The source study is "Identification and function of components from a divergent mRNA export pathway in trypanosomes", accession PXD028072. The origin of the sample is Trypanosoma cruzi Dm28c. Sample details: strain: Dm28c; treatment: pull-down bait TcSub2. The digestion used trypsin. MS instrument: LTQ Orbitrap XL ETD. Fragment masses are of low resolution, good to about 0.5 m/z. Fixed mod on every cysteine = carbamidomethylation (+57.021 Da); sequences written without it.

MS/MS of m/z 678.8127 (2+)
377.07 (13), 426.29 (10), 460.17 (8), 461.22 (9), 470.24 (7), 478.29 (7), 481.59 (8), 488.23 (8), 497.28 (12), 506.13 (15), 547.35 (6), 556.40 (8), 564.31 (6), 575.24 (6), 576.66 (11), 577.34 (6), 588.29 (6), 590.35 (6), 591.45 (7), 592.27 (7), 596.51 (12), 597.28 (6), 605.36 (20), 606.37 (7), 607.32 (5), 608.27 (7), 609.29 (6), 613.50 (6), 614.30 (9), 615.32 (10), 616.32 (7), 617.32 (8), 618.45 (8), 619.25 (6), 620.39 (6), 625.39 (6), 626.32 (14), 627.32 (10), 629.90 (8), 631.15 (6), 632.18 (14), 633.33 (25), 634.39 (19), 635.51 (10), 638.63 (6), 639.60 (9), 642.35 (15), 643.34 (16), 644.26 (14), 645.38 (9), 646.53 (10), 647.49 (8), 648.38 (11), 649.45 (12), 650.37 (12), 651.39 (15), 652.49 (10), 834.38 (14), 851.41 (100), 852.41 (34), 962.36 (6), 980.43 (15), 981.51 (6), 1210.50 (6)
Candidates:
1) FGGDEPQENHVK - almost certain
Molecular formula: C58H85N17O21 | Calculated mass: 1355.6106 Da | Share of listed intensity explained: 42% | Bond coverage: 7 of 11 | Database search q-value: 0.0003 | Protein match: Protein kinase (TCDM_00860, V5BAT3) | Position in protein: 191-202 | Taxon: Trypanosoma cruzi | Neutral mass: 1355.611 Da
Fragment ions:
b4: 377.07
y7^2: 426.29
a5: 478.29
b5-18: 488.23
y4: 497.28
b5: 506.13
a6: 575.24
y10^2: 576.66
y11^2: 605.36
y5-18: 608.27
y5: 626.32
y7-17: 834.38
y7: 851.41
y7+i: 852.41
y8-18: 962.36
y8: 980.43
y8+i: 981.51
b11: 1210.50